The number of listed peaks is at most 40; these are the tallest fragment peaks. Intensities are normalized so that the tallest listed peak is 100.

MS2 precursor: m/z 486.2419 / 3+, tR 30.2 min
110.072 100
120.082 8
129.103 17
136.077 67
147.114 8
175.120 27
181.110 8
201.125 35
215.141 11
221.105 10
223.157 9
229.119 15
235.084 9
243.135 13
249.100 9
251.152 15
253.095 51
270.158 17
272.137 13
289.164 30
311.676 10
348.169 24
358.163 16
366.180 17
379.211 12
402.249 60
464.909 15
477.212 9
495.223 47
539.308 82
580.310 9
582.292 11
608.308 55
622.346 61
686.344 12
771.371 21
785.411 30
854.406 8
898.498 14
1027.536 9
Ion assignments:
mz,ion
110.072,immonium H
136.077,immonium Y
175.120,y1+
201.125,internal-DI-CO
215.141,internal-IE-CO
223.157,internal-HL-CO
229.119,internal-DI
235.084,b2-H2O+
243.135,internal-IE
251.152,internal-HL
253.095,b2+
270.158,y4++
272.137,y2-NH3+
289.164,y2+
348.169,b3-H2O+
358.163,internal-DIE
366.180,b3+
402.249,y3+
464.909,precursor-CH4SO+++
477.212,b4-H2O+
495.223,b4+
539.308,y4+
580.310,a5+
608.308,b5+
622.346,y5-CH4SO+
686.344,y5+
771.371,b6+
785.411,y6-CH4SO+
854.406,b7-CH4SO+
898.498,y7-CH4SO+
1027.536,y8-CH4SO+
First choice: HDIELYM[Oxidation]HLNR (prob. 99%)
Molecular formula: C63H97N19O19S | Error: +7.5 ppm | Explained intensity: 91% | Cleavages seen: 9 of 10

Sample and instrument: The material is from Homo sapiens. The peptides come from proteins digested with trypsin. Fragment ions were generated by HCD.